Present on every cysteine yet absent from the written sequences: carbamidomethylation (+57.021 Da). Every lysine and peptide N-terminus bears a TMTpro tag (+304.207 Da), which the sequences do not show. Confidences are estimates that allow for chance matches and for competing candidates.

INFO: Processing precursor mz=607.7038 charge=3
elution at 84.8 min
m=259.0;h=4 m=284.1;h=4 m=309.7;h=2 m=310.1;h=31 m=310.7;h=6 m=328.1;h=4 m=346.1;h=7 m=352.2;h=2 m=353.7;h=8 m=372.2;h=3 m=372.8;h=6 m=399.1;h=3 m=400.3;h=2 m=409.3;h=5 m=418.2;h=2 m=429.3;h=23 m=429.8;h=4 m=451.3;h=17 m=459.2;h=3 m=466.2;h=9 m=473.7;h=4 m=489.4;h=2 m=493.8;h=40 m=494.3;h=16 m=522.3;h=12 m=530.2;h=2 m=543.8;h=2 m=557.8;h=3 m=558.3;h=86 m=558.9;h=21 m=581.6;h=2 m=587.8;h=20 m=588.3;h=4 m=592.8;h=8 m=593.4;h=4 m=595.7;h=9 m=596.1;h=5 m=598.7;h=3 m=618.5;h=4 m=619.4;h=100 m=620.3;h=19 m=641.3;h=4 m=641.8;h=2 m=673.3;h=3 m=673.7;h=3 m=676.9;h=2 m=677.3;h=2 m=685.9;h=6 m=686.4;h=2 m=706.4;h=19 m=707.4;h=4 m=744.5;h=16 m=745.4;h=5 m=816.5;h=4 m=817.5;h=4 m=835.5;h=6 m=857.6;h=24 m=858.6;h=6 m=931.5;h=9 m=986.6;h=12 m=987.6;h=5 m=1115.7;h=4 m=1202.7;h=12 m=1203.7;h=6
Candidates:
1. LALAALEESPAK [99%]
Modifications: only the fixed ones; Molecular formula: C70[13C]14H143N15[15N]4O24; Precursor mass error: -0.5 ppm; Matched intensity: 71%; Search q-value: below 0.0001
What each peak is: {"y3(2+)": 310.1, "y4(2+)": 353.7, "b6(2+)": 429.3, "y1": 451.3, "b2": 489.4, "b7(2+)": 493.8, "y2": 522.3, "b8(2+)": 558.3, "b9-H2O(2+)": 592.8, "y3": 619.4, "y3 isotope": 620.3, "b10-H2O(2+)": 641.3, "b11(2+)": 685.9, "y4": 706.4, "y4 isotope": 707.4, "b5": 744.5, "b5 isotope": 745.4, "y5-H2O": 817.5, "y5": 835.5, "b6": 857.6, "b6 isotope": 858.6, "b7": 986.6, "b7 isotope": 987.6, "b8": 1115.7, "b9": 1202.7, "b9 isotope": 1203.7}

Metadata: The sample derives from Streptomyces formicae. Recorded for this sample: material: whole-cell biomass; medium: SFM agar; time: 5 days growth. The enzyme used for digestion was trypsin. The fragmentation method was CID, and the measurements were made on Orbitrap Eclipse. Expect fragment mass errors of up to 0.5 m/z.